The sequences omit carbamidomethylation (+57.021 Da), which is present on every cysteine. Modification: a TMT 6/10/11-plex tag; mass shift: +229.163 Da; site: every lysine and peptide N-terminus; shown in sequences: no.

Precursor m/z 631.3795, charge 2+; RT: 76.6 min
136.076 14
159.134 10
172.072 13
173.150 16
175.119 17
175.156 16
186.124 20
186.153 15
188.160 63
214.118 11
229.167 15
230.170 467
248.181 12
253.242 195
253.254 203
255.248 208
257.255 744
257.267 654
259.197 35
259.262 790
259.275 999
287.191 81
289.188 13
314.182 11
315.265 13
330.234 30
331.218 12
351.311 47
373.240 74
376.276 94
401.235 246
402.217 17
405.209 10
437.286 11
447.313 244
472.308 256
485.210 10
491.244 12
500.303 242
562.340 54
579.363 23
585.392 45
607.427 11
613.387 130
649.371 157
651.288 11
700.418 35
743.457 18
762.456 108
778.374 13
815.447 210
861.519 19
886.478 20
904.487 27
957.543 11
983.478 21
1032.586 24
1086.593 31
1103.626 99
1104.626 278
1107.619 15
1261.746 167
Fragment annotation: 230.170: cleaved tag | 259.197: a1 | 287.191: b1 | 373.240: a2 | 376.276: y1 | 401.235: b2 | 447.313: y2 | 472.308: a3 | 500.303: b3 | 562.340: y3 | 585.392: a4 | 613.387: b4 | 649.371: y4 | 700.418: b5 | 762.456: y5 | 815.447: b6 | 861.519: y6 | 886.478: b7 | 1261.746: p
Suggested sequence: GNVISDAK
Assignment confidence: 99%
Other possibilities: none
PTMs: only the fixed ones
Molecular formula: C49[13C]8H98N12[15N]2O17
Monoisotopic mass: 1260.7443 Da
Precursor error: +0.1 ppm
Explained intensity: 36%
Taxon: Mytilus galloprovincialis
Neutral mass: 1260.744 Da
Cleavage: one end was not made by the enzyme
Residues whose order the peaks leave open: none

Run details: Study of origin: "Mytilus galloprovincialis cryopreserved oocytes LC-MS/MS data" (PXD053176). Sample: Mytilus galloprovincialis. The sample was digested using trypsin. The experiment used LTQ Orbitrap Elite as its mass spectrometer.